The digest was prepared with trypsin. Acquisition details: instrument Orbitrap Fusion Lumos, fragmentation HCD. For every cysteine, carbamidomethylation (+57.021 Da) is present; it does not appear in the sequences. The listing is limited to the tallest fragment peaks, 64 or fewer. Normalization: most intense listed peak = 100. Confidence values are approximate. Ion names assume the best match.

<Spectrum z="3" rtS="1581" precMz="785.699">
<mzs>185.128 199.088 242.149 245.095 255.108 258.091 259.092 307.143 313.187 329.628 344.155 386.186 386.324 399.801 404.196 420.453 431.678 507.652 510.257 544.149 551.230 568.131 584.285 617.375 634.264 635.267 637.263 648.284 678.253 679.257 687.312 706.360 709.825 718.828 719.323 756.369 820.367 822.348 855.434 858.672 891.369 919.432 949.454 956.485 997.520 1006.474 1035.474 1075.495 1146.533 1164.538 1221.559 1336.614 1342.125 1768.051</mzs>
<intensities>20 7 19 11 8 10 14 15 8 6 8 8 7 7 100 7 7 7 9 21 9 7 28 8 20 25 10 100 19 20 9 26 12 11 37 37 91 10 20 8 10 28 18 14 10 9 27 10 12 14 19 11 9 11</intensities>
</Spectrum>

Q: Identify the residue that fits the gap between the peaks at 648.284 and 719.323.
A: gap=71.039; residue=alanine (A); residue mass=71.037

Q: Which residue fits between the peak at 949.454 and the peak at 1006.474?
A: For a gap of 57.020, the match is glycine (G), with residue mass 57.021.

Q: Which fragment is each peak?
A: 307.143 y2+; 404.196 y3+; 551.230 y4+; 648.284 y5+; 719.323 y6+; 820.367 y7+; 919.432 y8+; 185.128 b2+; 242.149 b3+; 313.187 b4+; 706.360 b7+; 949.454 b10+; 1006.474 b11+; 1164.538 b13+; 1221.559 b14+; 718.828 b16++; 386.186 y3-H2O+; 584.285 y5-CH4SO+; 756.369 y7-CH4SO+; 855.434 y8-CH4SO+; 956.485 y9-CH4SO+; 1075.495 b12-H2O+; 1146.533 b13-H2O+; 709.825 b16-H2O++; 245.095 int PM(ox); 258.091 int PC; 344.155 int AGNT

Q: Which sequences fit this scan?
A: ALGAQQHDGAGSAGNTVTAPM(ox)PCK
Probability correct: 99%
Lower-ranked matches: nothing close

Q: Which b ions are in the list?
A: b2, b3, b4, b7, b10, b11, b13, b14 and b16.

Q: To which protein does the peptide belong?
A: Acetyl-CoA hydrolase (CTHT_0015140, G0S1X1, Chaetomium thermophilum), residues 1310 to 1333.